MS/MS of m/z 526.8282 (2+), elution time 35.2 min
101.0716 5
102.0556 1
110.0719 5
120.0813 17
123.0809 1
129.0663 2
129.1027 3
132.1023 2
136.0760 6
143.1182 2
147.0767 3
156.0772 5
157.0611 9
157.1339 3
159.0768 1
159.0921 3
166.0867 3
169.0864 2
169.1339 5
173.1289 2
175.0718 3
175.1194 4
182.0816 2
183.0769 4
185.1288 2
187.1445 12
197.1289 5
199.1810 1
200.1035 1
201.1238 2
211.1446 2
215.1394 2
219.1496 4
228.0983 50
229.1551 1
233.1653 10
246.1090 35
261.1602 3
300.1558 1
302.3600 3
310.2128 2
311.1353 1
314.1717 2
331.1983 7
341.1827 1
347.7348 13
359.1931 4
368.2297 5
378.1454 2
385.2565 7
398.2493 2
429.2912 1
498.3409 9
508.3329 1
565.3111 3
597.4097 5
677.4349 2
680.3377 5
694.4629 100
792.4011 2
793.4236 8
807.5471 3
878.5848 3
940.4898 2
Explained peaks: 175.1194: y1 | 385.2565: y3 | 498.3409: y4 | 597.4097: y5 | 694.4629: y6 | 347.7348: y6(2+) | 807.5471: y7 | 878.5848: y8 | 175.0718: b2 | 246.1090: b3 | 359.1931: b4 | 368.2297: y3-NH3 | 677.4349: y6-NH3 | 157.0611: b2-H2O | 228.0983: b3-H2O | 341.1827: b4-H2O | 147.0767: a2 | 331.1983: a4 | 157.1339: int. AL-CO | 159.0768: int. SA | 169.1339: int. PV-CO | 185.1288: int. AL | 197.1289: int. PV | 211.1446: int. LP | 310.2128: int. LPV
Potential peptides:
* SSALPVLPLR (99%)
Formula: C48H85N13O13
Error: +2.7 ppm
Matched intensity: 68%
Backbone bonds with an ion: 7 of 9
Protein: Lon protease (lon, A0A128JGR0)
Precursor neutral mass: 1051.642 Da
Residues the ladder does not order: P8-L9

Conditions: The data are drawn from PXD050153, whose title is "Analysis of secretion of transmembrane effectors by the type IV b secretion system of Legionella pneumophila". The sample was obtained from Legionella pneumophila. The enzyme used for digestion was trypsin. Fragment spectra were generated by HCD and measured on Q Exactive.